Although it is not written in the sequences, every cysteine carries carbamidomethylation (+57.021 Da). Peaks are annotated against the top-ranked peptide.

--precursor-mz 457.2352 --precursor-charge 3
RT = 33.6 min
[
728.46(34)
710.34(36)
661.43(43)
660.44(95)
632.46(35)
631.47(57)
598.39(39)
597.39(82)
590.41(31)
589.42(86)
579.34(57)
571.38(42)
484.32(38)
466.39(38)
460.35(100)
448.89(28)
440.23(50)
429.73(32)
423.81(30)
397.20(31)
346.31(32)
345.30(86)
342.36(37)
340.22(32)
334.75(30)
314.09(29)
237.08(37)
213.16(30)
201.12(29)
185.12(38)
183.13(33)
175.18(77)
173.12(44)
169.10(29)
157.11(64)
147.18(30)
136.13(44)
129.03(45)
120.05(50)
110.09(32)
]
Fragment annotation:
* 110.09 = imm H
* 175.18 = y(1)
* 345.30 = y(3)
* 397.20 = b(3)
* 460.35 = y(4)
* 484.32 = b(4)
* 579.34 = b(5)-H2O
* 589.42 = y(5)
* 590.41 = y(5) isotope
* 597.39 = b(5)
* 660.44 = y(6)
* 661.43 = y(6) isotope
Ranking:
#1 VHCSLLAEDAVR [99%]
Calculated mass: 1368.6820 Da | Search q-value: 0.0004 | Protein match: Iron-sulfur cluster protein ISCU (ISCU, S8G4K4) | Protein positions: 170-181 | Neutral mass: 1368.684 Da | Residues the ladder does not order: V1-C3, A10-V11

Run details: The sample material stems from Toxoplasma gondii. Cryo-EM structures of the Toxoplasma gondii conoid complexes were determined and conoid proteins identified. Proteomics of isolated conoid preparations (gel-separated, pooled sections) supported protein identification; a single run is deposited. Peptides were generated by digestion with trypsin. Mass spectrometer used: Orbitrap Eclipse. Expect fragment mass errors of up to 0.5 m/z.